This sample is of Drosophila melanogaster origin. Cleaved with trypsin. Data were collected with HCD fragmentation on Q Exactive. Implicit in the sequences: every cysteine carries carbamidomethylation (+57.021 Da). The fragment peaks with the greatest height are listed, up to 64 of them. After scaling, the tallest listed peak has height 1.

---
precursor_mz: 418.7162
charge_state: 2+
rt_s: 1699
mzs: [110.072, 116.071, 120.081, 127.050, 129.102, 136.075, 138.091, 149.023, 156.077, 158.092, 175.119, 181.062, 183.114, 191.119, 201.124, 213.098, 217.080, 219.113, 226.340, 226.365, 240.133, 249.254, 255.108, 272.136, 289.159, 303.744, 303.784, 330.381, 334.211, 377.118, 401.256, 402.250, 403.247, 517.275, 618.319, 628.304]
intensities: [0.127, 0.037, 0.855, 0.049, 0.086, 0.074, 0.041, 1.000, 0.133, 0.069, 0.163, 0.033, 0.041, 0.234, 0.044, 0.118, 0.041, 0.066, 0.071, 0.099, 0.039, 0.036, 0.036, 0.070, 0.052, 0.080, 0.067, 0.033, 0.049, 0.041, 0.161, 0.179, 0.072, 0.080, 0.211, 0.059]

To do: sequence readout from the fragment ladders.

The precursor is at m/z 418.7162, its charge is 2+, and its neutral mass is 835.418 Da.

y-ion series, C-terminus onward, starting at 19.018 (water plus a proton):
y1 175.119: +156.101 = R
y2 289.159: +114.040 = N
y3 402.250: +113.091 = L/I
y4 517.275: +115.025 = D
y5 618.319: +101.044 = T
End of the y ladder to MH+: 218.11 = a gap consistent with A + F

What the steps support is <gap 218.11>TDLNR; they leave the rest open. Leu and Ile weigh the same, so both are written L.

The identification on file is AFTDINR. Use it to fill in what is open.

218.11 Da is AF, whose residues add up to 218.106.
Its calculated mass is 835.419 Da, and the precursor gives 835.418.

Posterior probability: 0.99
Peak assignments: immonium F 120.081 | y1-17 158.092 | y1 175.119 | a2 191.119 | TD internal 217.080 | b2 219.113 | y2-17 272.136 | y2 289.159 | y3 402.250 | y4 517.275 | y5 618.319